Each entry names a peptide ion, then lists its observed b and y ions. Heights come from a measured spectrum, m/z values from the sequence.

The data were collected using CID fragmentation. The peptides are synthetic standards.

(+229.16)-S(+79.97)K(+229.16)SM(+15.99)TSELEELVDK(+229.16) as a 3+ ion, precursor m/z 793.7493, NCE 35
376.276  100 = y(1)
377.717  23 = b(2)^2
397.169  4 = b(1)
416.753  2 = y(5)^2
421.233  3 = b(3)^2
481.274  1 = y(6)^2
491.303  56 = y(2)
494.751  5 = b(4)^2
537.816  4 = y(7)^2
545.274  9 = b(5)^2
588.790  15 = b(6)^2
590.371  56 = y(3)
602.337  15 = y(8)^2
645.853  11 = y(9)^2
653.312  14 = b(7)^2
696.377  18 = y(10)^2
703.455  52 = y(4)
709.854  31 = b(8)^2
754.426  48 = b(2)
769.895  37 = y(11)^2
774.375  49 = b(9)^2
813.411  5 = y(12)^2
832.498  37 = y(5)
838.896  45 = b(10)^2
841.458  7 = b(3)
895.438  66 = b(11)^2
944.973  33 = b(12)^2
961.540  27 = y(6)
988.494  7 = b(4)
992.040  9 = y(13)^2
1002.486  30 = b(13)^2
1074.624  14 = y(7)
1089.542  4 = b(5)
1176.574  2 = b(6)
1203.667  16 = y(8)
1290.699  4 = y(9)
1305.616  1 = b(7)
1391.747  2 = y(10)

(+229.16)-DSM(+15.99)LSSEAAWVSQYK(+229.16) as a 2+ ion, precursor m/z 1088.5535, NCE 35
345.197  17 = b(1)
376.276  29 = y(1)
432.229  13 = b(2)
539.339  33 = y(2)
579.265  9 = b(3)
667.398  17 = y(3)
692.349  9 = b(4)
754.430  100 = y(4)
779.381  8 = b(5)
853.498  62 = y(5)
866.413  4 = b(6)
916.458  3 = y(14)^2
995.455  22 = b(7)
1039.577  72 = y(6)
1066.492  20 = b(8)
1110.615  37 = y(7)
1137.530  35 = b(9)
1181.652  47 = y(8)
1310.694  13 = y(9)
1323.609  21 = b(10)
1397.726  18 = y(10)
1422.677  24 = b(11)
1484.758  28 = y(11)
1509.709  5 = b(12)
1597.842  9 = y(12)
1637.768  3 = b(13)
1744.878  1 = y(13)
1800.831  6 = b(14)
1831.910  7 = y(14)

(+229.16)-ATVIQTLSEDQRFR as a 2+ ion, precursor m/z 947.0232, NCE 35
301.207  6 = b(1)
322.187  5 = y(2)
402.255  12 = b(2)
469.228  2 = y(7)^2
478.288  2 = y(3)
501.323  18 = b(3)
606.347  70 = y(4)
614.407  25 = b(4)
640.323  1 = y(10)^2
696.865  3 = y(11)^2
721.374  14 = y(5)
742.466  23 = b(5)
746.399  3 = y(12)^2
786.433  14 = b(12)^2
796.923  3 = y(13)^2
843.514  15 = b(6)
850.417  5 = y(6)
859.967  26 = b(13)^2
956.598  14 = b(7)
1043.630  8 = b(8)
1050.533  2 = y(8)
1151.580  4 = y(9)
1172.672  13 = b(9)
1279.639  2 = y(10)
1287.699  100 = b(10)
1392.723  3 = y(11)
1415.758  2 = b(11)
1491.791  1 = y(12)
1571.859  4 = b(12)
1592.839  2 = y(13)
1718.927  11 = b(13)

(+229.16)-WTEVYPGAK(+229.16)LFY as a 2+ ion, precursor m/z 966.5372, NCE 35
416.250  14 = b(1)
517.297  9 = b(2)
646.340  48 = b(3)
745.408  97 = b(4)
799.492  9 = y(4)
802.466  61 = b(10)^2
870.529  4 = y(5)
876.000  74 = b(11)^2
908.472  70 = b(5)
927.550  6 = y(6)
1005.524  2 = b(6)
1024.603  100 = y(7)
1062.546  4 = b(7)
1133.583  6 = b(8)
1187.666  50 = y(8)
1286.735  23 = y(9)
1415.777  10 = y(10)
1516.825  21 = y(11)

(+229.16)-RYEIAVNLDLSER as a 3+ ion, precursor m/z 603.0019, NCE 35
175.119  2 = y(1)
339.692  16 = b(3)^2
391.194  4 = y(3)
396.234  5 = b(4)^2
423.719  3 = y(7)^2
431.753  19 = b(5)^2
473.254  1 = y(8)^2
481.287  14 = b(6)^2
504.278  46 = y(4)
538.309  31 = b(7)^2
549.335  1 = b(2)
594.851  8 = b(8)^2
619.305  16 = y(5)
652.364  100 = b(9)^2
678.377  3 = b(3)
708.906  9 = b(10)^2
732.389  10 = y(6)
752.422  7 = b(11)^2
791.461  2 = b(4)
816.943  14 = b(12)^2
846.432  19 = y(7)
862.498  6 = b(5)
945.500  5 = y(8)
961.567  4 = b(6)
1016.537  4 = y(9)
1075.610  2 = b(7)
1129.621  2 = y(10)

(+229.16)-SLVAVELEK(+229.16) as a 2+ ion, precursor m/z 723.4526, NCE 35
317.202  19 = b(1)
376.276  43 = y(1)
430.286  52 = b(2)
459.279  3 = y(6)^2
505.318  30 = y(2)
529.355  83 = b(3)
565.355  5 = y(8)^2
600.392  76 = b(4)
618.402  51 = y(3)
699.460  58 = b(5)
747.445  64 = y(4)
828.503  56 = b(6)
846.513  51 = y(5)
917.551  100 = y(6)
941.587  22 = b(7)
1016.619  43 = y(7)
1070.630  33 = b(8)
1129.703  17 = y(8)

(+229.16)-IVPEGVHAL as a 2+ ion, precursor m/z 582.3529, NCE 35
340.198  9 = y(3)
343.254  2 = b(1)
442.323  7 = b(2)
481.287  100 = b(7)^2
496.288  6 = y(5)
516.806  76 = b(8)^2
668.418  10 = b(4)
722.383  4 = y(7)
725.440  6 = b(5)
821.452  1 = y(8)
824.508  50 = b(6)